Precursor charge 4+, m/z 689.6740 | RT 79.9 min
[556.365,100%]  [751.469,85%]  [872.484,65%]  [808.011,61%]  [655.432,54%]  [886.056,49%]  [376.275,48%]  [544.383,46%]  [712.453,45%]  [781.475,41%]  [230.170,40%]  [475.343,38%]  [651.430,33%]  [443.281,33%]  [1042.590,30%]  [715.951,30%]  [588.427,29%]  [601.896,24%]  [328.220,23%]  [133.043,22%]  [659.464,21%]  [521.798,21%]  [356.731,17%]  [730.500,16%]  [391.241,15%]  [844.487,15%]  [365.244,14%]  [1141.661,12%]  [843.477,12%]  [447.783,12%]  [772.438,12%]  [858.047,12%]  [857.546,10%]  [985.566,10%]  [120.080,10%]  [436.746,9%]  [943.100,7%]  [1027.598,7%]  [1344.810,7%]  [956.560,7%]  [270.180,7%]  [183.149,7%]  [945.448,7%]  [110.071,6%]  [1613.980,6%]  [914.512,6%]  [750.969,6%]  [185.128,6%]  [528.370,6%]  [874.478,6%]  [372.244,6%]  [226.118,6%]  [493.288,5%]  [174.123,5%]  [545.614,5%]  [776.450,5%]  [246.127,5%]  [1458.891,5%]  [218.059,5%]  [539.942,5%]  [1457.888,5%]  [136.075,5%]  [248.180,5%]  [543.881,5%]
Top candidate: [+229.1629]-AAAIVGC[+57.0215]IGVIAEVDK[+229.1629]AALVK[+229.1629] (99%)
Chemical formula: C116[13C]12H222N27[15N]3O33S | Theoretical neutral mass: 2754.6650 Da | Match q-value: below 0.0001 | Organism: Mus musculus | Stretches of unproven order: A1-A2
Assignments:
y1	376.275
y2	475.343
y3	588.427
y4	659.464
y5	730.500
y6++	544.383
y7++	601.896
y8++	651.430
y9++	715.951
y10++	751.469
y11++	808.011
y12++	857.546
y13++	886.056
b2	372.244
b3	443.281
b4	556.365
b5	655.432
b6	712.453
b7	872.484
b8	985.566
b9	1042.590
b10	1141.661
a4	528.370
a7	844.487
AI internal	185.128
GC[+57.0215] internal	218.059
IVG internal	270.180
Imm-C(cam)	133.043
intact tag	230.170
y12++ isotope	858.047

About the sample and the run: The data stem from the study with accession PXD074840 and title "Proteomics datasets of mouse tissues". Taxonomy: Mus musculus. Conditions of this sample: strain: C57BL/6N; sex: male and female mixed in TMT set. Protein digestion was performed with trypsin. How were the spectra acquired? On Orbitrap Exploris 240, using HCD.